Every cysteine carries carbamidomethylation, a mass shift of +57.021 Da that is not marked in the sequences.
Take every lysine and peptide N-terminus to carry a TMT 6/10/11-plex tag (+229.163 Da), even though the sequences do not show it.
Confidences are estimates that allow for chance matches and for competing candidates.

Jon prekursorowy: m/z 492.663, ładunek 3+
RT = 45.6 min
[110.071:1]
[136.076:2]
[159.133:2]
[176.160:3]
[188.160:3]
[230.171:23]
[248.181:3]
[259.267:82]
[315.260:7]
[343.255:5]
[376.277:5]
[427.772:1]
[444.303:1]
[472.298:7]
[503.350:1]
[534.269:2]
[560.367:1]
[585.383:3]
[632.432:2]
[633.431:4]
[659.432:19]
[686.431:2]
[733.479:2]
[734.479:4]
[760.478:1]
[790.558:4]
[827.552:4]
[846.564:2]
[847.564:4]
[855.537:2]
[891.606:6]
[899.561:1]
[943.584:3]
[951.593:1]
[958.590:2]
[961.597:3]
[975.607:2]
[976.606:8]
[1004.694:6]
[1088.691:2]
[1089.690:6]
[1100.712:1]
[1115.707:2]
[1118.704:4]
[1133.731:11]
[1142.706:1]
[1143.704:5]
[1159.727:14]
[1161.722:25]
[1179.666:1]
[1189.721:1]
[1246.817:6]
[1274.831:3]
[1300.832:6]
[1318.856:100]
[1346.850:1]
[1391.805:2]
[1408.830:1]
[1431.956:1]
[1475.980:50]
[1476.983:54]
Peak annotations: 230.171 (intact tag), 315.260 (a1), 343.255 (b1), 376.277 (y1), 444.303 (a2), 472.298 (b2), 585.383 (b3), 686.431 (b4), 790.558 (y3), 891.606 (y4), 1004.694 (y5), 1100.712 (b6), 1133.731 (y6), 1475.980 (p), 1476.983 (p isotope)
Interpretation: IELTGKK
Certainty: 0.90
Other contenders: -
Monoisotopic mass: 1474.9691 Da
Backbone bonds with an ion: 5 of 6
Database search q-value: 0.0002
Taxon: Bacillus subtilis
Observed mass: 1474.967 Da

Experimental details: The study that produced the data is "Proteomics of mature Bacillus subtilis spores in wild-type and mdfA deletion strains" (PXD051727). Origin (species): Bacillus subtilis PY79. The peptides result from digestion with trypsin. Acquisition was done on Orbitrap Fusion.